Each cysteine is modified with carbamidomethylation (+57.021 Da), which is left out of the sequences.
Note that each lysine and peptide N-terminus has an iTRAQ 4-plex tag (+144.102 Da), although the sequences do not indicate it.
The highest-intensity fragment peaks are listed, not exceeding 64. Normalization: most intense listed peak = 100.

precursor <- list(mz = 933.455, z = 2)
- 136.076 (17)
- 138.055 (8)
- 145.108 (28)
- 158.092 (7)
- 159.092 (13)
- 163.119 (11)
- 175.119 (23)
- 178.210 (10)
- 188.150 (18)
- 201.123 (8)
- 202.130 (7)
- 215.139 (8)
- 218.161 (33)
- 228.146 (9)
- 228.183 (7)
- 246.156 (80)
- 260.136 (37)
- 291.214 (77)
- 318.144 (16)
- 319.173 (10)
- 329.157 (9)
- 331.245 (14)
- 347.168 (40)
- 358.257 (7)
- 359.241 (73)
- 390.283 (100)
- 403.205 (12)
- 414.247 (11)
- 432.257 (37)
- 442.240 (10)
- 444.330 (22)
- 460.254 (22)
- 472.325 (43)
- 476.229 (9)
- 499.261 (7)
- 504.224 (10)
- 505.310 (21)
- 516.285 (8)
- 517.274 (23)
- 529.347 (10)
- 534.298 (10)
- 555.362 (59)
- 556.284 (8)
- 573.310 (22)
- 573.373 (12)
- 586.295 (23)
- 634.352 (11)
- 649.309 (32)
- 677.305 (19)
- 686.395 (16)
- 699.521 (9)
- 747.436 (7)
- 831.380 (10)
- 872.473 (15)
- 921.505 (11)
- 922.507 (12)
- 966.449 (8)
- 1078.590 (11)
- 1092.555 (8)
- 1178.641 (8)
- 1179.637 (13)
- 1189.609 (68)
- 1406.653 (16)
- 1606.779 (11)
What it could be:
1. N[Deamidated]SLGCPGYWLGLGGNR 99%
PTMs: deamidation on N1
Chemical formula: C79[13C]3H124N23[15N]O24S
Share of listed intensity explained: 42%
Protein: Transmembrane protein 89 (Tmem89, Q9DA04)
Location: 60-75
Organism: Mus musculus
Measured neutral mass: 1864.895 Da
Order taken from the database: G13-N15
Fragment matches:
- 1189.61: y11+
- 347.17: b2+
- 432.26: a3+
- 260.14: b1+
- 649.31: a5+
- 145.11: cleaved tag
- 175.12: y1+
- 517.27: b4+
- 573.31: y6+
- 460.25: b3+
- 677.31: b5+
- 136.08: immonium Y
- 318.14: int(PGY)
- 686.40: y7+
- 1406.65: y13+
- 872.47: y8+
- 159.09: immonium W
- 403.21: y4+
- 1606.78: y15+
- 319.17: a2+
- 831.38: b7+
- 504.22: int(PGYW)
- 442.24: b3-H2O+
- 329.16: b2-H2O+
- 1092.56: y10+
- 556.28: y6-NH3+
- 516.29: y5+
- 499.26: b4-H2O+
- 158.09: y1-NH3+

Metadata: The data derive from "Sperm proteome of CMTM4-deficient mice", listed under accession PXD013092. Sample: Mus musculus. Conditions of this sample: material: sperm; itraq mix: Cmtm4 knockout and wild type. Protease for the digest: trypsin. The mass spectrometer used for acquisition was Q Exactive.